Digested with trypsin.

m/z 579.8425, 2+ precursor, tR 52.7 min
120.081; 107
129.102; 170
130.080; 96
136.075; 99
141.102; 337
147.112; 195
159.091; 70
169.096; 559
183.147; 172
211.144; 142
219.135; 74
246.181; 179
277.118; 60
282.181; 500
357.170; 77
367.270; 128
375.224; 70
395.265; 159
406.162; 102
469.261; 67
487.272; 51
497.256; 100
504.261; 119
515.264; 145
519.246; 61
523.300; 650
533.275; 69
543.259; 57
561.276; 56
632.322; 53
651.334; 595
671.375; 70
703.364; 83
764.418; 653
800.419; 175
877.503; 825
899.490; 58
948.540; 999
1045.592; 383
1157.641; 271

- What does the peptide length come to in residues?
  It has 10 residues.

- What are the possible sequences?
  IPALIFEEVK, 99%

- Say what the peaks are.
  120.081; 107 [F immonium]
129.102; 170 [y(1)-H2O]
130.080; 96 [n/a]
136.075; 99 [n/a]
141.102; 337 [PA-CO internal]
147.112; 195 [y(1)]
159.091; 70 [n/a]
169.096; 559 [PA internal]
183.147; 172 [a(2)]
211.144; 142 [b(2)]
219.135; 74 [n/a]
246.181; 179 [y(2)]
277.118; 60 [FE internal]
282.181; 500 [b(3)]
357.170; 77 [n/a]
367.270; 128 [a(4)]
375.224; 70 [y(3)]
395.265; 159 [b(4)]
406.162; 102 [FEE internal]
469.261; 67 [n/a]
487.272; 51 [n/a]
497.256; 100 [n/a]
504.261; 119 [y(4)]
515.264; 145 [n/a]
519.246; 61 [IFEE internal]
523.300; 650 [y(9)++]
533.275; 69 [n/a]
543.259; 57 [n/a]
561.276; 56 [n/a]
632.322; 53 [n/a]
651.334; 595 [y(5)]
671.375; 70 [PALIFE internal]
703.364; 83 [n/a]
764.418; 653 [y(6)]
800.419; 175 [n/a]
877.503; 825 [y(7)]
899.490; 58 [n/a]
948.540; 999 [y(8)]
1045.592; 383 [y(9)]
1157.641; 271 [n/a]

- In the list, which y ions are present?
  y1, y2, y3, y4, y5, y6, y7, y8 and y9.

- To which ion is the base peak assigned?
  Assignment for m/z 948.540: y(8), i.e. the last 8 residues (ALIFEEVK), charge 1+.

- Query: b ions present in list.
  b2, b3 and b4.

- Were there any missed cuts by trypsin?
  None present.